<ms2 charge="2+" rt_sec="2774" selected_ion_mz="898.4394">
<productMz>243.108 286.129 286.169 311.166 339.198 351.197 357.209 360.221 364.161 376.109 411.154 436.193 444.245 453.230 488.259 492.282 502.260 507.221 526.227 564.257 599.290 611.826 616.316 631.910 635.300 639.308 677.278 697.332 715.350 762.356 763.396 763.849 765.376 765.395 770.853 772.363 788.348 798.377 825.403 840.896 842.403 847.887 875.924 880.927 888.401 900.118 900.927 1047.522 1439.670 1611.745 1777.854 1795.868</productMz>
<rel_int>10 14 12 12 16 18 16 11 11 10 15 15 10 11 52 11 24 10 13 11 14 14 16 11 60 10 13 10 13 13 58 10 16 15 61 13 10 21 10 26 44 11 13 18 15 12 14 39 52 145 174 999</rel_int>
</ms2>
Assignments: b4-H2O 339.198 | y3 351.197 | b4 357.209 | y4 488.259 | b5-H2O 502.260 | y5-NH3 599.290 | y5 616.316 | b6 635.300 | y13-NH3++ 762.356 | y6 763.396 | y13++ 770.853 | b8-H2O 788.348 | b15++ 825.403 | y9 1047.522 | y12 1439.670 | y14 1611.745 | parent 1795.868
Best candidate: IAATYDNGNIFQHFGK
Conf.: high, 99%
Formula: C82H118N22O24 | Error: -2.6 ppm | Share of listed intensity explained: 71% | Backbone bonds with an ion: 10 of 15 | Order not shown by the fragments: I1-A2, Y5-D6, G8-I10, F14-G15

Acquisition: The digestion used trypsin.